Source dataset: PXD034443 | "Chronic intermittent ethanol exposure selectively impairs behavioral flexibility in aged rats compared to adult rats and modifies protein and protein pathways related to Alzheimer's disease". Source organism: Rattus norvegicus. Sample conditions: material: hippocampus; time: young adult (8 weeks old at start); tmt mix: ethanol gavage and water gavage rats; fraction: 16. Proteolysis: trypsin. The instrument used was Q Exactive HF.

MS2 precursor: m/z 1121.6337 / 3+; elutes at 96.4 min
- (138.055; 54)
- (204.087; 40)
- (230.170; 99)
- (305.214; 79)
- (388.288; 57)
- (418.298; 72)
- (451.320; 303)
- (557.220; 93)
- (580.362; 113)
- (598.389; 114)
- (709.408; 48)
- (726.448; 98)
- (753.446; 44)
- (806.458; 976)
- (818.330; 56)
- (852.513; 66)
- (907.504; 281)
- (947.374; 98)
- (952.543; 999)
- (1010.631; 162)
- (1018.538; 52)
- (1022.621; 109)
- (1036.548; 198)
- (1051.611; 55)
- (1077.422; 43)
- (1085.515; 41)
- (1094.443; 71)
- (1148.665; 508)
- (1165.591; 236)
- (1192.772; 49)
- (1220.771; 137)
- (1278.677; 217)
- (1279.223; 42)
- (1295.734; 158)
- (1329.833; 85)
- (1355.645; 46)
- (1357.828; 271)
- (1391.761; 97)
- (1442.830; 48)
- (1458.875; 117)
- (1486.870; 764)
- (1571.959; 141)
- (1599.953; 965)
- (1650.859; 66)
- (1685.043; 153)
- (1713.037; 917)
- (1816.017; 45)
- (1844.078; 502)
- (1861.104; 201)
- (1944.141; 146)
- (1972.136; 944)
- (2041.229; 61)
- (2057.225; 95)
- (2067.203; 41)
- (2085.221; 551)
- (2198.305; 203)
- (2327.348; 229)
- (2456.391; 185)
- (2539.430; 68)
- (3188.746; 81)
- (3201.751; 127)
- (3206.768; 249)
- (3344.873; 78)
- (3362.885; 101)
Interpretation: (+304.21)-IC(+57.02)K(+304.21)PLHELIMQLLEETPEEK(+304.21) (almost certain, 99%)
PTMs: a TMTpro tag on the N-terminus, carbamidomethylation on C2, a TMTpro tag on K3 and a TMTpro tag on K20
Explained intensity: 72%
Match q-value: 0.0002
Protein: Platelet-activating factor acetylhydrolase IB subunit alpha2 (Pafah1b2, O35264)
Taxon: Rattus norvegicus
Order not shown by the fragments: C2-K3, P4-L5
Assigned peaks: 305.214: tag ion; 418.298: b1; 451.320: y1; 580.362: y2; 709.408: y3; 806.458: y4; 907.504: y5; 1010.631: b3; 1018.538: y6-H2O; 1036.548: y6; 1165.591: y7; 1192.772: a5; 1220.771: b5; 1278.677: y8; 1279.223: b16^2+; 1329.833: a6; 1357.828: b6; 1391.761: y9; 1458.875: a7; 1486.870: b7; 1571.959: a8; 1599.953: b8; 1650.859: y11; 1685.043: a9; 1713.037: b9; 1844.078: b10; 1944.141: a11; 1972.136: b11; 2057.225: a12; 2067.203: b12-H2O; 2085.221: b12; 2198.305: b13; 2327.348: b14; 2456.391: b15; 2539.430: b16-H2O; 3362.885: parent